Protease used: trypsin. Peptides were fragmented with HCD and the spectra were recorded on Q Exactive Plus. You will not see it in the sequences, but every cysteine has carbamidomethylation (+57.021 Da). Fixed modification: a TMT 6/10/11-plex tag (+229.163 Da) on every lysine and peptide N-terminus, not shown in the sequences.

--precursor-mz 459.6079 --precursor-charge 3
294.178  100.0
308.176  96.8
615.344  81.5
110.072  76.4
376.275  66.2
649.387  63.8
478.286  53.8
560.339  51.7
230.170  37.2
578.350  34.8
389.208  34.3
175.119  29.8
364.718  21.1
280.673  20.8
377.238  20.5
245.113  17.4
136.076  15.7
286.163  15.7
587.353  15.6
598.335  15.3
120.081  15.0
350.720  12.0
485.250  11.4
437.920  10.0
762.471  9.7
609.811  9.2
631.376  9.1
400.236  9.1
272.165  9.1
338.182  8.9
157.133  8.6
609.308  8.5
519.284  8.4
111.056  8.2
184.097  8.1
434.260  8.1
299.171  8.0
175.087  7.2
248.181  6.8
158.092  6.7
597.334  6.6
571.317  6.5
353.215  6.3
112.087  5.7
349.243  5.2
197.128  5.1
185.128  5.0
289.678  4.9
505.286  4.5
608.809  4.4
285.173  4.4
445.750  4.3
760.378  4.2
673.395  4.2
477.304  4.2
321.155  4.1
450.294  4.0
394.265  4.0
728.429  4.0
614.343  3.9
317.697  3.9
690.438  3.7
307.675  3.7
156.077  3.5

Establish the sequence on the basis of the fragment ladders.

The 3+ precursor at m/z 459.6079 corresponds to a neutral mass of 1375.802 Da.

y series from the C-terminal end, starting value H2O + H+ (19.018):
y1 376.275: +357.257 = K(+229.16)
y? 578.350: +202.075 = perhaps A + M, or D + S (order unknown)
y? 649.387: +71.037 = A
y? 762.471: +113.084 = L/I
From the last y ion to the intact peptide (MH+): 614.34 = residues left unassigned

From a start of one proton (1.007), the b ions read from the N-terminal end:
b1 377.238: +376.231 = F with the terminal +229.16
b2 478.286: +101.048 = T
b3 615.344: +137.058 = H
b4 728.429: +113.085 = L/I
From the final b ion to the full peptide (MH+, water subtracted): 630.37 = residues left unassigned

From these steps alone: FTHLA[202.075 Da]K. Each L may be isoleucine.

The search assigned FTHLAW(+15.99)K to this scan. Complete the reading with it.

202.075: W(+15.99), 202.074 by calculation
Whole peptide: calculated 1375.802 Da, measured 1375.802.

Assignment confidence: 0.90
Fragment ions:
110.072,imm. H
120.081,imm. F
157.133,int LA-28
185.128,int LA
230.170,intact tag
289.678,y2(2+)
299.171,b3-18(2+)
308.176,b3(2+)
349.243,a1
364.718,b4(2+)
376.275,y1
377.238,b1
400.236,b5(2+)
450.294,a2
478.286,b2
560.339,y2-18
578.350,y2
587.353,a3
597.334,b3-18
615.344,b3
631.376,y3-18
649.387,y3
728.429,b4
762.471,y4